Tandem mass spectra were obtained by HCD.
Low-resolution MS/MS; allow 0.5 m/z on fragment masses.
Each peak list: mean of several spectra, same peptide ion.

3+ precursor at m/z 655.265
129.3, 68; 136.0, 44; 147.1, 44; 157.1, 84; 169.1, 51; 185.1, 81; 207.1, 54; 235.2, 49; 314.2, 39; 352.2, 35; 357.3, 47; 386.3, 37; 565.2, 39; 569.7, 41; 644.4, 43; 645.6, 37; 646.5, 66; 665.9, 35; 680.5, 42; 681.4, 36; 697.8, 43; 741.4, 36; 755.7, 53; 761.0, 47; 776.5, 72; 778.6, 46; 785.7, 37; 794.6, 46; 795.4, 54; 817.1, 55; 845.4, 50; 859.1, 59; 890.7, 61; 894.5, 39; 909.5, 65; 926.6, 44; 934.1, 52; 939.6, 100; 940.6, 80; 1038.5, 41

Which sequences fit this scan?
* PSFSFDNMENDDDM[Oxidation]RK	high, 99%

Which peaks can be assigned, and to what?
147.1 is y1 +K, 565.2 is y4 +DM[Oxidation]R, 680.5 is y5 +D, 909.5 is y7 +ND, 1038.5 is y8 +E, 817.1 is y13++, 890.7 is y14++ +F, 934.1 is y15++ +S, 185.1 is b2 +PS, 314.2 is b3-H2O, 157.1 is a2, 795.4 is y6 or b7

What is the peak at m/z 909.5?
The peak at m/z 909.5 comes from y7, that is, the last 7 residues (NDDDMRK), charge 1+.

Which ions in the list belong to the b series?
b2.